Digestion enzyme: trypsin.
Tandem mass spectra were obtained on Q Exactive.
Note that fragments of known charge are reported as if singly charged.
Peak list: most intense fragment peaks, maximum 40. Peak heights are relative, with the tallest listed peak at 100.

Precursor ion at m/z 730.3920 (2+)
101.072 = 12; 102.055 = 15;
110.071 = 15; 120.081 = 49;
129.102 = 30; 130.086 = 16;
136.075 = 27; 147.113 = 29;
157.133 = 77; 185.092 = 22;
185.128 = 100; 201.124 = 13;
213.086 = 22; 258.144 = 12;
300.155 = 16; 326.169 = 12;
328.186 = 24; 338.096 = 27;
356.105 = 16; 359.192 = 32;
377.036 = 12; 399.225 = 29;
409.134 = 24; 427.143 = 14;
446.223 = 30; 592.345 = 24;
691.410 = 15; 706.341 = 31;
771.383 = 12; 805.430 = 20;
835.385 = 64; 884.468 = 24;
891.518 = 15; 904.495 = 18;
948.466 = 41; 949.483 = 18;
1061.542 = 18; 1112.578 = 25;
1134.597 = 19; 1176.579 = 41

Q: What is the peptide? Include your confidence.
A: {"ALVDLLELM[+15.9949]SPDK": "99%"}

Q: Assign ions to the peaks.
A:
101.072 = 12 [unassigned]; 102.055 = 15 [imm. E];
110.071 = 15 [unassigned]; 120.081 = 49 [unassigned];
129.102 = 30 [y1-H2O]; 130.086 = 16 [y1-NH3];
136.075 = 27 [unassigned]; 147.113 = 29 [y1];
157.133 = 77 [a2]; 185.092 = 22 [int(SP)];
185.128 = 100 [b2]; 201.124 = 13 [unassigned];
213.086 = 22 [int(PD)]; 258.144 = 12 [unassigned];
300.155 = 16 [unassigned]; 326.169 = 12 [unassigned];
328.186 = 24 [int(LVD)]; 338.096 = 27 [unassigned];
356.105 = 16 [unassigned]; 359.192 = 32 [y3];
377.036 = 12 [unassigned]; 399.225 = 29 [b4];
409.134 = 24 [unassigned]; 427.143 = 14 [unassigned];
446.223 = 30 [y4]; 592.345 = 24 [unassigned];
691.410 = 15 [unassigned]; 706.341 = 31 [y6];
771.383 = 12 [y7-CH4SO]; 805.430 = 20 [unassigned];
835.385 = 64 [y7]; 884.468 = 24 [y8-CH4SO];
891.518 = 15 [unassigned]; 904.495 = 18 [unassigned];
948.466 = 41 [y8]; 949.483 = 18 [unassigned];
1061.542 = 18 [unassigned]; 1112.578 = 25 [y10-CH4SO];
1134.597 = 19 [unassigned]; 1176.579 = 41 [y10]

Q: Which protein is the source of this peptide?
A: Carnitine O-palmitoyltransferase 1, liver isoform (LOC100333227, A0AC58ISI1), residues 756 to 768.

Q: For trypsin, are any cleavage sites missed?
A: Count: 0.

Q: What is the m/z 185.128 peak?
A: Peak at m/z 185.128, assigned b2: the first 2 residues (AL), charge 1+.

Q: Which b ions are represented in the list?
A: b2 and b4.